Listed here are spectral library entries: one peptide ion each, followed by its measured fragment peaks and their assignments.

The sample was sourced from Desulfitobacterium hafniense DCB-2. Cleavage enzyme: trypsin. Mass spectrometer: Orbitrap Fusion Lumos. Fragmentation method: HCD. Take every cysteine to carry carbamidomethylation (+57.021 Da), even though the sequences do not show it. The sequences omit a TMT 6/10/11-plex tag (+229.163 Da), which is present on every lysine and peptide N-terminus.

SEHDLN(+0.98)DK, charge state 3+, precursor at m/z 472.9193
110.072|70 [H immonium]
158.093|4
173.150|3
175.119|9
178.251|4
201.124|14 [int(DL-CO)]
229.119|3 [int(DL)]
230.171|39 [intact tag]
253.094|6 [int(HD)]
258.654|5
269.154|7
278.159|33
289.208|4 [a1]
292.157|46 [b3²⁺]
313.678|16
317.204|12 [b1]
327.131|3
335.673|3
340.665|4 [b4-H2O²⁺]
349.671|56 [b4²⁺]
376.277|44 [y1]
383.210|3
403.231|11
416.236|4
418.252|23 [a2]
428.236|4 [b2-H2O]
433.299|5
446.247|100 [b2]
464.228|3
475.346|4
491.305|31 [y2]
505.275|3
520.332|13
555.311|6 [a3]
583.306|10 [b3]
606.332|43 [y3]
698.334|17 [b4]
719.416|13 [y4]
834.444|7 [y5]
835.447|7 [y5+i]
ID confidence: 0.99

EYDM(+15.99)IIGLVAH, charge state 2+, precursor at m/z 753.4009
110.072|37 [H immonium]
156.077|100 [y1]
171.114|3 [int(IG)]
181.109|4
192.078|3
209.104|16 [y2-H2O]
227.115|43 [y2]
230.171|10 [intact tag]
326.184|7 [y3]
331.220|7 [a1]
359.215|15 [b1]
360.676|3
392.675|12
403.220|4
494.284|7 [a2]
496.290|3 [y5]
522.279|9 [b2]
539.306|3
564.317|3
609.311|5 [a3]
637.306|75 [b3]
720.344|45 [b4-CH4SO]
779.417|9
784.342|56 [b4]
805.433|16
833.428|47 [b5-CH4SO]
869.432|13 [a5]
897.427|36 [b5]
918.518|5
946.512|23 [b6-CH4SO]
1003.534|63 [b7-CH4SO]
1010.511|10 [b6]
1067.532|35 [b7]
1088.623|11
1116.619|25 [b8-CH4SO]
1152.622|6 [a8]
1180.617|10 [b8]
1215.687|8 [b9-CH4SO]
1279.685|3 [b9]
1286.722|3 [b10-CH4SO]
ID confidence: 0.99